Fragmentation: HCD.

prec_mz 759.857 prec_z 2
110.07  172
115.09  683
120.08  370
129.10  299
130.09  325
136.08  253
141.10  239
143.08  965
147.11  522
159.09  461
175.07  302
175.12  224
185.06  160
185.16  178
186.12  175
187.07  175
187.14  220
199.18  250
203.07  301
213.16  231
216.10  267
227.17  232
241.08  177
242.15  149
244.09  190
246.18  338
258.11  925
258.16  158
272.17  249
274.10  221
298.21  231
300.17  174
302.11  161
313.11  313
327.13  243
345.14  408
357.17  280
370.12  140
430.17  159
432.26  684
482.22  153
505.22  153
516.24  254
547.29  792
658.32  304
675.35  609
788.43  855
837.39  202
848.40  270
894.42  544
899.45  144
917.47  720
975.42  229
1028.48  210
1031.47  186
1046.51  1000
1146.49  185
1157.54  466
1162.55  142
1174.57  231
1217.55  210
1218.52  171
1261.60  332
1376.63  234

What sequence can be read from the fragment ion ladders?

The neutral mass calculated from the precursor m/z 759.857 and charge 2+ is 1517.699 Da.

y series, read from the C-terminus, starting from water plus a proton (19.018):
y1 147.11: +128.09 = K
y2 246.18: +99.07 = V
y3 432.26: +186.08 = W
y4 547.29: +115.03 = D
y5 675.35: +128.06 = Q
y6 788.43: +113.08 = L/I
y7 917.47: +129.04 = E
y8 1046.51: +129.04 = E
y9 1174.57: +128.06 = Q
y10 1261.60: +87.03 = S
y11 1376.63: +115.03 = D
Last y ion to whole peptide (MH+): 142.08 = perhaps A + A

b ladder, read from the N-terminal end, beginning with a proton (1.007):
b2 143.08: +142.07 = perhaps A + A
b3 258.11: +115.03 = D
b4 345.14: +87.03 = S

Result: [gap 142.07]DSQEELQDWVK, incomplete where a mass is shown. Each L may be isoleucine.

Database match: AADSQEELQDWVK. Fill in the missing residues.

- AA: calculated 142.074, observed 142.07
The whole peptide comes to 1517.700 Da, against 1517.699 measured.

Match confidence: secure, 99%
Peak labels: 147.11 y1 +K; 246.18 y2 +V; 432.26 y3 +W; 547.29 y4 +D; 675.35 y5 +Q; 788.43 y6 +L; 917.47 y7 +E; 1046.51 y8 +E; 1174.57 y9 +Q; 1261.60 y10 +S; 1376.63 y11 +D; 143.08 b2 +AA; 258.11 b3 +D; 345.14 b4 +S; 129.10 y1-H2O; 130.09 y1-NH3; 658.32 y5-NH3; 1157.54 y9-NH3; 327.13 b4-H2O; 115.09 a2; 175.07 int. DS-CO; 185.06 int. DS-H2O; 187.07 int. AD; 203.07 int. DS; 216.10 int. SQ; 242.15 int. LQ; 244.09 int. QD; 274.10 int. ADS; 302.11 int. DW; 357.17 int. LQD; 430.17 int. QDW; 159.09 imm(W)